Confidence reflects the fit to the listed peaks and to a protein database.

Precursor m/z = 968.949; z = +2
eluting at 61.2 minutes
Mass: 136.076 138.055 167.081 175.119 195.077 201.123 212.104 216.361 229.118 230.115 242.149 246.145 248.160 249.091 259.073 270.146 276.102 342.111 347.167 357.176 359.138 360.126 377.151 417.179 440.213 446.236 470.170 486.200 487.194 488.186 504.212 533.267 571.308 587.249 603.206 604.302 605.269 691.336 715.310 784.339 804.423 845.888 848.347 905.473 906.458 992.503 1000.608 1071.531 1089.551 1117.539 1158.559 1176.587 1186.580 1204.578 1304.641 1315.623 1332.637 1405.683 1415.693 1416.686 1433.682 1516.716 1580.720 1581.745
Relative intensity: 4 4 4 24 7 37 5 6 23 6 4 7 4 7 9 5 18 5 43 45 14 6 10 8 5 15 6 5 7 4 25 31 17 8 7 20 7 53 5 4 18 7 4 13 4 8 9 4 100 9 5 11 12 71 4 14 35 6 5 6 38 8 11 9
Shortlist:
1) DIQM[+15.9949]TQS[+27.9949]PSTLSASVGDR, probability 0.90
Mods: oxidation on M4 and formylation on S7
Formula: C77H129N23O33S
Theoretical neutral mass: 1935.8844 Da
Bond coverage: 15 of 17
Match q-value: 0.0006
Order not shown by the fragments: D1-I2, G16-D17
Matched peaks:
175.119  y1
347.167  y3
446.236  y4
533.267  y5
604.302  y6
691.336  y7
804.423  y8
905.473  y9
992.503  y10
1089.551  y11
1204.578  y12
1332.637  y13
1433.682  y14
1580.720  y15
229.118  b2
357.176  b3
504.212  b4
848.347  b7
1315.623  y13-NH3
1516.716  y15-CH4SO
845.888  y16-H2O++
440.213  b4-CH4SO
486.200  b4-H2O
587.249  b5-H2O
715.310  b6-H2O
201.123  a2
212.104  internal-TQ-H2O
230.115  internal-TQ
242.149  internal-IQ
249.091  internal-M[+15.9949]T
276.102  internal-QM[+15.9949]
359.138  internal-QM[+15.9949]T-H2O
377.151  internal-QM[+15.9949]T

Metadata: The origin of the sample is Homo sapiens. Sample details: material: wound fluid; clinical group: fingertip amputation wound; treatment: silicone finger cap. Protein cleavage by trypsin. MS/MS acquired on Q Exactive HF.